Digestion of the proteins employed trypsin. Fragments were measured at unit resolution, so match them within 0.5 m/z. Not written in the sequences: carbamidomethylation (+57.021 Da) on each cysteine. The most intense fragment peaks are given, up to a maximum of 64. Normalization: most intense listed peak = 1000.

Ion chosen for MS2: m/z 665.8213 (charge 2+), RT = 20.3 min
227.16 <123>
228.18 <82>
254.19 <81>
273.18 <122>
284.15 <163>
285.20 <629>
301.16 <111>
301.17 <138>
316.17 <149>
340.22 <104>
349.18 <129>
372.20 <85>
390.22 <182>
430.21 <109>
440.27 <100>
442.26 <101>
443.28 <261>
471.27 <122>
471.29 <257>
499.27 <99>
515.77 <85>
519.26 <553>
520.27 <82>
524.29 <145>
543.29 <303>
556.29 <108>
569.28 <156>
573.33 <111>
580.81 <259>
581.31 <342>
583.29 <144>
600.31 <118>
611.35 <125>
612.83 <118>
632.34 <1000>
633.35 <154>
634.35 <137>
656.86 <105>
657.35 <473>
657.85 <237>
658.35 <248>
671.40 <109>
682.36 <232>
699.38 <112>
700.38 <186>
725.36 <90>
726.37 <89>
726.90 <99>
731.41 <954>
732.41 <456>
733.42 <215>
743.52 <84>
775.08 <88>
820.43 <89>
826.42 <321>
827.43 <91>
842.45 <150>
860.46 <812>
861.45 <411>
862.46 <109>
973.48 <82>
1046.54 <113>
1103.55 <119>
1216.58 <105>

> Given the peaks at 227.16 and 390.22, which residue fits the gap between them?
Here the gap is 163.06, a match for tyrosine (Y) with its residue mass of 163.06.

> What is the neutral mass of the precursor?
It comes to 1329.628 Da, via (m/z − 1.00728) × 2.

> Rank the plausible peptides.
GLNWEVIEYHA
Confidence: secure
Close rivals: none close

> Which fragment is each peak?
227.16 → y2
285.20 → b3
372.20 → y3-H2O
390.22 → y3
443.28 → a4
471.29 → b4
519.26 → y4
520.27 → y4 isotope
580.81 → y9++
583.29 → b5-NH3
600.31 → b5
632.34 → y5
633.35 → y5 isotope
656.86 → precursor-H2O++
671.40 → a6
682.36 → b6-NH3
699.38 → b6
731.41 → y6
732.41 → y6 isotope
842.45 → y7-H2O
860.46 → y7
861.45 → y7 isotope
1046.54 → y8

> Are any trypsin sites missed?
None were missed.

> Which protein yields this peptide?
Protein HRI1 (HRI1, Q05905), residues 234 to 244.

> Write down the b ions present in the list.
b3, b4, b5 and b6.

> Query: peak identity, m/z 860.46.
The annotation at m/z 860.46 is y7, which stands for the last 7 residues (EVIEYHA), charge 1+.